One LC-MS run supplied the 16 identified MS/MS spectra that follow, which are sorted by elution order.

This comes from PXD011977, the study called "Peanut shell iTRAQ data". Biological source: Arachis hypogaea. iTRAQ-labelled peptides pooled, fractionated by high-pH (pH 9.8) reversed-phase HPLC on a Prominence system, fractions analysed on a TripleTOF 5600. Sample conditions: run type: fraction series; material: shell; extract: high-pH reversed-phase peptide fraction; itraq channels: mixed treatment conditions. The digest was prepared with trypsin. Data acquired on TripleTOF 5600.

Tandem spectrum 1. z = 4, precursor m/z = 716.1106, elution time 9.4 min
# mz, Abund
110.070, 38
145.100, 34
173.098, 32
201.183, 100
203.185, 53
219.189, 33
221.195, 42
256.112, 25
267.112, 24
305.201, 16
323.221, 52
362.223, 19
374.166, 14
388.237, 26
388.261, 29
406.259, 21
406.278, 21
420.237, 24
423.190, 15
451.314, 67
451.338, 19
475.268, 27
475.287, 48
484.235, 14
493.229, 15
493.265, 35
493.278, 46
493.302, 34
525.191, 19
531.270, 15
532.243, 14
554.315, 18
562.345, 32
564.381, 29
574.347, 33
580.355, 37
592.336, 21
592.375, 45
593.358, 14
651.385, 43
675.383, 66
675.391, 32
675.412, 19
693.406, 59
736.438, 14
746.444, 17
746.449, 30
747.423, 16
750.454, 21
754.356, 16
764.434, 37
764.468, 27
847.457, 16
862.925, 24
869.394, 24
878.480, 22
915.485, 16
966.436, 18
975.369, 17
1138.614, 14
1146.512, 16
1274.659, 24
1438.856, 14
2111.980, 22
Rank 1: [+304.2054]-TSVTATSNAGETYHEEEVAEK[+304.2054]
Chance of being right: 90%
Other contenders: none found
Peak identities: 451.314 y1; 693.406 b4; 475.287 b2-H2O; 110.070 imm(H); 764.434 b5; 580.355 y2; 574.347 b3-H2O; 562.345 y2-H2O; 675.391 b4-H2O; 862.925 b14++; 1274.659 y8; 2111.980 b17; 750.454 y4; 406.259 b1; 525.191 internal HEEE; 746.444 b5-H2O; 374.166 internal ATSN

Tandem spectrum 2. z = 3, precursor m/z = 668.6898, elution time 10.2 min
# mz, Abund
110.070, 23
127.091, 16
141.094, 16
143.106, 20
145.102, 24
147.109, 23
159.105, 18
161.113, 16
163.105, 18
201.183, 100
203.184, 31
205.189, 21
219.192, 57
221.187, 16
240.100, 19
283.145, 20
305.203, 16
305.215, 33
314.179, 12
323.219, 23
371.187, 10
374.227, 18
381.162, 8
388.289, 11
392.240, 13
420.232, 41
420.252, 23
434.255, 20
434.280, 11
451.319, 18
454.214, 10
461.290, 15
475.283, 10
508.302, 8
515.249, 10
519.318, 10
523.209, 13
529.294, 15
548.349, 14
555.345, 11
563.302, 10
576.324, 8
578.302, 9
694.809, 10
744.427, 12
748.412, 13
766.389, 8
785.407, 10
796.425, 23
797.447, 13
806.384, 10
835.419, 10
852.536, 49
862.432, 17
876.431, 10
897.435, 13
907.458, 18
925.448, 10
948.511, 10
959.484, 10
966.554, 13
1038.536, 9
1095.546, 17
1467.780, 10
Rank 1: [+304.2054]-EESSSTIGISEEK[+304.2054]
Chance of being right: 90%
Other contenders: none found
Peak identities: 305.215 whole tag; 796.425 y4; 434.255 b1; 451.319 y1; 1095.546 b8; 966.554 y6; 948.511 y6-H2O; 563.302 b2; 806.384 b5-H2O; 925.448 b6; 1038.536 b7

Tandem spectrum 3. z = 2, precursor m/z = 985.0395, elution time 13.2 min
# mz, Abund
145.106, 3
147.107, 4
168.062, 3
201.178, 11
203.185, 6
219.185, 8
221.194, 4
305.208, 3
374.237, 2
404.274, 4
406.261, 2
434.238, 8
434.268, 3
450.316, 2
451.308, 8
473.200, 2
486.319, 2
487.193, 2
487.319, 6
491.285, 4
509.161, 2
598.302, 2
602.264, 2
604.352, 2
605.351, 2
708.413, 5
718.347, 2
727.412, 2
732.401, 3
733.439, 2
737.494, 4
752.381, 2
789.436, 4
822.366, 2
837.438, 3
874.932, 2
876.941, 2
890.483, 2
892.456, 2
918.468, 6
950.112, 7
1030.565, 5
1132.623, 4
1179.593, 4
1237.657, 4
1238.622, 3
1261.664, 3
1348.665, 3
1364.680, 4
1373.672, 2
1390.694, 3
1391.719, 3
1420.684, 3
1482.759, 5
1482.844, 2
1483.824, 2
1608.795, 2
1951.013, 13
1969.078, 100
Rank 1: [+304.2054]-EGLQGELTEEQK[+304.2054]
Chance of being right: 90%
Other contenders: none found
Peak identities: 918.468 b6; 708.413 y3; 1237.657 y8; 1132.623 b8; 491.285 b2; 789.436 b5; 1261.664 b9; 1390.694 b10; 1348.665 y9-NH3; 406.261 a1; 1373.672 b10-NH3; 604.352 b3; 890.483 a6

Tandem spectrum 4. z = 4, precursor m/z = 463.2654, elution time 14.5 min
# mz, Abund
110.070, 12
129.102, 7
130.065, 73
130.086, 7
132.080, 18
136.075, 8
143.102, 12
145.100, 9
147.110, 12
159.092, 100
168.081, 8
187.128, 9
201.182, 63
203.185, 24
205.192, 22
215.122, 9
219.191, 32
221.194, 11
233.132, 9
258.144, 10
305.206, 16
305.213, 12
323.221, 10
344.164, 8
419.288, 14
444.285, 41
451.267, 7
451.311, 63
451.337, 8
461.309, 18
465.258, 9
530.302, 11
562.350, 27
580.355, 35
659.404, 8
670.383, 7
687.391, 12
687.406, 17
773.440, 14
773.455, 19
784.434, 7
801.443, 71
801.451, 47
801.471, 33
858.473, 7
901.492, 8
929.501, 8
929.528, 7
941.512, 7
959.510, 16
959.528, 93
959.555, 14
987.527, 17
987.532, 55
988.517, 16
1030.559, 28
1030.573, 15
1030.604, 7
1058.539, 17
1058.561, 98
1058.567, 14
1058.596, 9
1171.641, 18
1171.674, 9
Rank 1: [+304.2054]-RPENWALVEK[+304.2054]
Chance of being right: 99%
Other contenders: none found
Peak identities: 159.092 imm(W); 959.528 a5; 451.311 y1; 987.532 b5; 801.451 b4; 580.355 y2; 562.350 y2-H2O; 773.455 a4; 461.309 b1; 1171.641 b7; 687.406 b3; 1030.573 a6; 1058.567 b6; 305.213 whole tag; 659.404 a3; 784.434 b4-NH3; 670.383 b3-NH3

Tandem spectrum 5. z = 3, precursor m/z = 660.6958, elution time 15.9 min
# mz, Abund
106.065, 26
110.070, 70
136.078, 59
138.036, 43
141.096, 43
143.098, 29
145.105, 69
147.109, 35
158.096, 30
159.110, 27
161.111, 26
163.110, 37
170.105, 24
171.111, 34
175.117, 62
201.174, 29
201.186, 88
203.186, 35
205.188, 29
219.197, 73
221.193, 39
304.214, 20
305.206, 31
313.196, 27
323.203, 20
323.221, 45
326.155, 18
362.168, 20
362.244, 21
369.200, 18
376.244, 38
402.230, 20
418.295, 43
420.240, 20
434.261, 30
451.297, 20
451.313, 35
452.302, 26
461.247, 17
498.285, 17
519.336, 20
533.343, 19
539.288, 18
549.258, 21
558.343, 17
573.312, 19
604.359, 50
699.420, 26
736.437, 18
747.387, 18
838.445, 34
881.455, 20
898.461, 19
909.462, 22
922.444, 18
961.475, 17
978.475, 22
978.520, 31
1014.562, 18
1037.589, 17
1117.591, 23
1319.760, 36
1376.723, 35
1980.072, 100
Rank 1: [+304.2054]-ALDIERPTYTNLNR
Chance of being right: 90%
Other contenders: none found
Peak identities: 1980.072 precursor; 175.117 y1; 136.078 imm(Y); 604.359 b3; 376.244 b1; 1376.723 y11; 978.520 y8; 1117.591 y9-NH3; 881.455 y7; 961.475 y8-NH3

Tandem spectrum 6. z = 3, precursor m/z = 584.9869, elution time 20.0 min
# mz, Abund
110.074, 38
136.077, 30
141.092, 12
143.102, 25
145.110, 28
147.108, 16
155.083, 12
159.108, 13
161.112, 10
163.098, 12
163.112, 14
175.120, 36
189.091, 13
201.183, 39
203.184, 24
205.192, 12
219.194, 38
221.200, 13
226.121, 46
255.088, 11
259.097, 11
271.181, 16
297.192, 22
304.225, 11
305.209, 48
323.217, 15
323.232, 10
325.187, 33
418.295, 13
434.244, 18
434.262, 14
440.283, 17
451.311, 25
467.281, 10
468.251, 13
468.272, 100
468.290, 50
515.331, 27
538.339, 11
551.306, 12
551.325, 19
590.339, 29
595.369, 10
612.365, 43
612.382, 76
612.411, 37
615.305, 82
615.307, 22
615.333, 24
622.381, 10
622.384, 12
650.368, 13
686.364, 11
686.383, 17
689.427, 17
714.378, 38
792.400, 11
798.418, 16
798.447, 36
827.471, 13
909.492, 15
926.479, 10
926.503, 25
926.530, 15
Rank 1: [+304.2054]-YM[+15.9949]VIQGEPGAVIR
Chance of being right: 99%
Other contenders: none found
Peak identities: 468.272 b1; 612.382 y6; 714.378 b3; 175.120 y1; 798.447 y8; 325.187 internal PGAV; 136.077 imm(Y); 515.331 y5; 926.503 y9; 615.307 b2; 440.283 a1; 686.383 a3; 271.181 y2-NH3; 827.471 b4

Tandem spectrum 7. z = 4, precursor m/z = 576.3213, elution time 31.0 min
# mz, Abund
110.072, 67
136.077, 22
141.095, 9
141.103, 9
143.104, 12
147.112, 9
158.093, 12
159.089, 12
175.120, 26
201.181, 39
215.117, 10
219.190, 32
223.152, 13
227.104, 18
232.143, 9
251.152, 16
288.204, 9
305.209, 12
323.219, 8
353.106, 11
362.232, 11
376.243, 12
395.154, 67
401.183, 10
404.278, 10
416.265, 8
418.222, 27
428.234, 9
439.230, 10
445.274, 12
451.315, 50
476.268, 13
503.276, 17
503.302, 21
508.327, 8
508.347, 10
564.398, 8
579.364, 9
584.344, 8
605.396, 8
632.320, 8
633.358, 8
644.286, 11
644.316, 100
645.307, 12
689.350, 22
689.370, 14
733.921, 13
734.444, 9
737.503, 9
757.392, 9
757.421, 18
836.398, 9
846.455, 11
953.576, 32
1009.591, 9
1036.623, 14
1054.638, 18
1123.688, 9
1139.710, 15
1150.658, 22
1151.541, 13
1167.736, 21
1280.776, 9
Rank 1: [+304.2054]-K[+304.2054]TDTLIADFGESAIGR
Chance of being right: 99%
Other contenders: none found
Peak identities: 953.576 b3; 175.120 y1; 689.350 y7; 503.302 y5; 1167.736 b5; 1054.638 b4; 1036.623 b4-H2O; 158.093 y1-NH3; 215.117 y2-NH3; 737.503 b1; 232.143 y2; 416.265 y4

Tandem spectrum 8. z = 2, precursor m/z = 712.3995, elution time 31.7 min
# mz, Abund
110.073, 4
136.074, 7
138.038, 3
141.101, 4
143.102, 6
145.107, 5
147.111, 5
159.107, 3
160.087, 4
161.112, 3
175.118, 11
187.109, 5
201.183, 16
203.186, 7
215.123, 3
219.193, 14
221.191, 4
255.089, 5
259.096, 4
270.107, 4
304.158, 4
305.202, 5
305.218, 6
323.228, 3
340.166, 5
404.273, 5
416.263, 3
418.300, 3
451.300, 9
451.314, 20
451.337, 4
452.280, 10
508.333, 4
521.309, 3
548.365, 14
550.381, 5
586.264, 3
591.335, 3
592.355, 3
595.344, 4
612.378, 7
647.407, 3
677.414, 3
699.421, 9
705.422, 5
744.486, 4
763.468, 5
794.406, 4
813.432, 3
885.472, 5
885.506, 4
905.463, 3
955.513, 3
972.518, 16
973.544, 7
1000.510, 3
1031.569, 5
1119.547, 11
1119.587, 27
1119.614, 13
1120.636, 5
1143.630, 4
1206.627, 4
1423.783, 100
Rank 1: [+304.2054]-FSWSPVGAIR
Chance of being right: 90%
Other contenders: none found
Peak identities: 972.518 y9; 175.118 y1; 452.280 b1; 699.421 y7; 612.378 y6; 885.506 y8; 794.406 b4-H2O; 416.263 y4; 521.309 b2-H2O; 955.513 y9-NH3

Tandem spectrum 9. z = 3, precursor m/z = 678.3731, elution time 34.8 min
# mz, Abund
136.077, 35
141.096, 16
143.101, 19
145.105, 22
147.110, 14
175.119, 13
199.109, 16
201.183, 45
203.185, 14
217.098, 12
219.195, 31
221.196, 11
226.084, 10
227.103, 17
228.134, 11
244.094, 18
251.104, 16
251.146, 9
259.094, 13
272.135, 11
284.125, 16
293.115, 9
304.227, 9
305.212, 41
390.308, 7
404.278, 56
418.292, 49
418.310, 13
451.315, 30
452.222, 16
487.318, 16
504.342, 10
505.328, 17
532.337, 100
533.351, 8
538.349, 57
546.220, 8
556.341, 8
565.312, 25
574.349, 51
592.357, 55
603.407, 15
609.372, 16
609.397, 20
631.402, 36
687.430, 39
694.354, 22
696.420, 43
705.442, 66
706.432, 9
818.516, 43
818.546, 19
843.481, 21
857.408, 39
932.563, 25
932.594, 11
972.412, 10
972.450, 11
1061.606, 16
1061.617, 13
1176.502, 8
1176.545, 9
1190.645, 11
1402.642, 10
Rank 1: [+304.2054]-VTSILNEEFSASK[+304.2054]
Chance of being right: 99%
Other contenders: none found
Peak identities: 705.442 b4; 538.349 y2; 404.278 b1; 592.357 b3; 574.349 b3-H2O; 818.516 b5; 696.420 y4; 305.212 whole tag; 687.430 b4-H2O; 451.315 y1; 932.563 b6; 843.481 y5; 609.397 y3; 505.328 b2; 487.318 b2-H2O; 1061.617 b7; 1190.645 b8

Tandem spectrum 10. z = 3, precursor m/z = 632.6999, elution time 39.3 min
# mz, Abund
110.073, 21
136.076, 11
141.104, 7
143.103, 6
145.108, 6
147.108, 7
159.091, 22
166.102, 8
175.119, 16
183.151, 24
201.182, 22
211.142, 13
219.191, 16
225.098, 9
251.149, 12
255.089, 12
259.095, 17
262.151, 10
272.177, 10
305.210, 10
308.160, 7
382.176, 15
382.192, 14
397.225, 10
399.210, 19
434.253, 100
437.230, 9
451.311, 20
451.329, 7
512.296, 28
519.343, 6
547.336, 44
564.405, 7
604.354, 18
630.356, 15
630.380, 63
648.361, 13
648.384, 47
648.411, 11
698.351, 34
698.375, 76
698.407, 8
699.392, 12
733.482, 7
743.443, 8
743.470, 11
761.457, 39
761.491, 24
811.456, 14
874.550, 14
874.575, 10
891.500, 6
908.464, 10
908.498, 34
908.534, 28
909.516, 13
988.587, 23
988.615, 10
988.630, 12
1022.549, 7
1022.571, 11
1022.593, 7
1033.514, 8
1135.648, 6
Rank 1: [+304.2054]-EITLLNPIWIHSR
Chance of being right: 99%
Other contenders: none found
Peak identities: 434.253 b1; 698.375 y5; 630.380 b3-H2O; 648.384 b3; 547.336 b2; 761.457 b4; 908.498 y7; 512.296 y4; 988.587 b6; 159.091 imm(W); 110.073 imm(H); 399.210 y3; 175.119 y1; 382.176 y3-NH3; 811.456 y6; 874.550 b5; 211.142 internal PI; 251.149 internal IH; 262.151 y2; 305.210 whole tag; 397.225 y6-H2O++; 225.098 internal HS; 437.230 internal WIH; 1022.549 y8; 1135.648 y9; 519.343 a2

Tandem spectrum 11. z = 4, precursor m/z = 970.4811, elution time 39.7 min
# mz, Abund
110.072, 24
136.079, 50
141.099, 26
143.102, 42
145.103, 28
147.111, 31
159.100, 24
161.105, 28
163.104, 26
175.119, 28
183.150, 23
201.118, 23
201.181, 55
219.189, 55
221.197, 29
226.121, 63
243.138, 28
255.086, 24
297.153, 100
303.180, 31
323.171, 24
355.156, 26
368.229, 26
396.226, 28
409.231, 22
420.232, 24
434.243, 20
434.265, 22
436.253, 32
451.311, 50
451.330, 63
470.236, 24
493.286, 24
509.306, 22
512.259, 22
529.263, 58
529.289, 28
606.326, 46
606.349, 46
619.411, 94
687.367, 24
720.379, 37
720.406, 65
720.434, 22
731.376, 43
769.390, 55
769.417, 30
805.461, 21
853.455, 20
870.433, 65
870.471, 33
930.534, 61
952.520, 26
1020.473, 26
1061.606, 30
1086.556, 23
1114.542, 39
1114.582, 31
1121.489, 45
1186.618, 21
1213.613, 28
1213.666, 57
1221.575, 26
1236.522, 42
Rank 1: [+304.2054]-ETAYTPFVPQAVLPSSYTASEVDTSSDTTPEQR
Chance of being right: 90%
Other contenders: none found
Peak identities: 529.263 y4; 769.390 b4; 606.349 b3; 1121.489 y10; 731.376 y6; 1236.522 y11; 303.180 y2; 1114.582 b7; 175.119 y1; 1020.473 y9

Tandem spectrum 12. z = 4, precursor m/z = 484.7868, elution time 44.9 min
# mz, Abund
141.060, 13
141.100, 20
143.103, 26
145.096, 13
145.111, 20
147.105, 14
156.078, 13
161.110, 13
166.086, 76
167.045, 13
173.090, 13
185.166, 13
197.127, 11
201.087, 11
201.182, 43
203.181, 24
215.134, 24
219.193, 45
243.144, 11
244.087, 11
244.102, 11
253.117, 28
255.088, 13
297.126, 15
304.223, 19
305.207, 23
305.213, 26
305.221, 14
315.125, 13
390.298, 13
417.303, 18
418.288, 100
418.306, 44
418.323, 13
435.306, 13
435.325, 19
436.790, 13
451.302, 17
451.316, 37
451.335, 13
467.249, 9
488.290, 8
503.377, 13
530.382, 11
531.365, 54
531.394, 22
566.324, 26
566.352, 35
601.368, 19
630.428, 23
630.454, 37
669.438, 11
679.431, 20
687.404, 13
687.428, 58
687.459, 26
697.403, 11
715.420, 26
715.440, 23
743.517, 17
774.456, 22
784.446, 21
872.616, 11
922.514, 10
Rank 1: [+304.2054]-LLVLEAADQLDK[+304.2054]
Chance of being right: 90%
Other contenders: none found
Peak identities: 630.454 b3; 451.316 y1; 566.352 y2; 305.213 whole tag; 679.431 y3; 503.377 a2; 390.298 a1; 922.514 y5

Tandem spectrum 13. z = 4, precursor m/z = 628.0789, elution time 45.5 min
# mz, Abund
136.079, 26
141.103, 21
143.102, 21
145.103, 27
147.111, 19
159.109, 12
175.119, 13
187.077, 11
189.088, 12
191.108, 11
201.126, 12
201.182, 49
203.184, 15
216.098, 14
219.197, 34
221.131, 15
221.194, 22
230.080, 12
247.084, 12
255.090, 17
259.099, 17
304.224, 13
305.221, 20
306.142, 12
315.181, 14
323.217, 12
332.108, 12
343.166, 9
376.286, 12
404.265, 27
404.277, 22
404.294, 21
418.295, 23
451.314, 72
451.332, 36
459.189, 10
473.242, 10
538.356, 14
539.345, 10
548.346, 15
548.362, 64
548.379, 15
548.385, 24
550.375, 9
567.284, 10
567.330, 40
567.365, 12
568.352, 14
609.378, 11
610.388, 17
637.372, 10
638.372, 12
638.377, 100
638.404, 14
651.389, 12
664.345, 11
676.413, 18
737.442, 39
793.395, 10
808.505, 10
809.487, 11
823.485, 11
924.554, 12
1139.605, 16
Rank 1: [+304.2054]-VYAVASEDMDSLTFGAPK[+304.2054]
Chance of being right: 90%
Other contenders: none found
Peak identities: 638.377 b3; 451.314 y1; 567.330 b2; 737.442 b4; 404.277 b1; 676.413 y4; 610.388 a3; 1139.605 b8; 548.379 y2; 306.142 internal TFG; 376.286 a1; 924.554 y6; 332.108 internal SED; 823.485 y5; 539.345 a2

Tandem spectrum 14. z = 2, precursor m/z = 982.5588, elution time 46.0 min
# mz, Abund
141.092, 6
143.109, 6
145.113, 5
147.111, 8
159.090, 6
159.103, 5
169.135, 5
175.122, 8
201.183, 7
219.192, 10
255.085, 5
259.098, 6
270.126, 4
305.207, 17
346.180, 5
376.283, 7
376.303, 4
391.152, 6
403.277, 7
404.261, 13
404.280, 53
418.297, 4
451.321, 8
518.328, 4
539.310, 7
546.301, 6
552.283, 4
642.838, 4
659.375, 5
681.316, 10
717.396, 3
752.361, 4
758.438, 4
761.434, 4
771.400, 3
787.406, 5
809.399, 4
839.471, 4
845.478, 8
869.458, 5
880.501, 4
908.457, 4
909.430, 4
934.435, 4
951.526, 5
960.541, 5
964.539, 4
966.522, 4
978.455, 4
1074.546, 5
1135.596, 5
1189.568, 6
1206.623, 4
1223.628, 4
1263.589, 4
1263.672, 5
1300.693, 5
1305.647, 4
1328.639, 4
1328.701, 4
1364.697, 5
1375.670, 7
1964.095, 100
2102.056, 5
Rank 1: [+304.2054]-VPVTGAIILDETFER
Chance of being right: 99%
Other contenders: none found
Peak identities: 1964.095 precursor; 404.280 b1; 681.316 y5; 175.122 y1; 376.283 a1; 1135.596 y9; 1263.672 y11; 1364.697 y12; 552.283 y4; 1206.623 y10; 909.430 y7

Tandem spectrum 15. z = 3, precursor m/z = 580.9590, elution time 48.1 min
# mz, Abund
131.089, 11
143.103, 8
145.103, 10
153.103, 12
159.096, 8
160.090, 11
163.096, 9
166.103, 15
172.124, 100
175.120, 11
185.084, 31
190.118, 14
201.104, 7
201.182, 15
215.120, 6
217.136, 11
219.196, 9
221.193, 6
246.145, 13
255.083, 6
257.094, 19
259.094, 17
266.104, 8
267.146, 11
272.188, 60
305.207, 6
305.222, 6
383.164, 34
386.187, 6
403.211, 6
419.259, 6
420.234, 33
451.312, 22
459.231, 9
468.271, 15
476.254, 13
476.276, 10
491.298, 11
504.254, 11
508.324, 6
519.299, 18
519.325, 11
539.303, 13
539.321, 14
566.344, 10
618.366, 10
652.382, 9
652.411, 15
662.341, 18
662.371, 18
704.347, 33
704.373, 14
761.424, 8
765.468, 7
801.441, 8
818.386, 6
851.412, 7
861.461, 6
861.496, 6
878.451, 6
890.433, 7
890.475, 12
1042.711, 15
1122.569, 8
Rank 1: [+304.2054]-WGNVEFPMPFGR
Chance of being right: 90%
Other contenders: none found
Peak identities: 704.347 y6; 476.254 y4; 890.475 b5; 175.120 y1; 491.298 b1; 459.231 y4-NH3; 761.424 b4; 851.412 y7

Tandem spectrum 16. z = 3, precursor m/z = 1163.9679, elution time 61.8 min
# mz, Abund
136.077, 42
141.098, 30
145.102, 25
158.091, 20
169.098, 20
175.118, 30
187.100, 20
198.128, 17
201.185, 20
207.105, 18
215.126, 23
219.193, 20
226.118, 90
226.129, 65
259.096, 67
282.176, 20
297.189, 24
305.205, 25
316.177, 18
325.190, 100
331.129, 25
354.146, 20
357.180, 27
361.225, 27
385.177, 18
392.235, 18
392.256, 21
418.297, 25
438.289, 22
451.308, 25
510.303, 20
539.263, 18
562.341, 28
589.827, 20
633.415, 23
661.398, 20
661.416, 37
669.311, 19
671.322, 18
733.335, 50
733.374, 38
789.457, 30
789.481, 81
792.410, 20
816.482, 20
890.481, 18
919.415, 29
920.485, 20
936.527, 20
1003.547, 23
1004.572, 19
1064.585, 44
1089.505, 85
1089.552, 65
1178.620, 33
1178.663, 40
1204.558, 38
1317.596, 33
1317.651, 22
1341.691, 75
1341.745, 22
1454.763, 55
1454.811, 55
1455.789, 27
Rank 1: [+304.2054]-SLGVQFQNYLPQVLPAILDGLADENESVR
Chance of being right: 98%
Other contenders: none found
Peak identities: 1089.505 y10; 789.481 b5; 1341.691 b9; 1454.811 b10; 733.335 y6; 1064.585 b7; 136.077 imm(Y); 1178.663 b8; 1204.558 y11; 661.416 b4; 175.118 y1; 919.415 y8; 562.341 b3; 361.225 y3; 357.180 internal DGLA; 1317.651 y12; 158.091 y1-NH3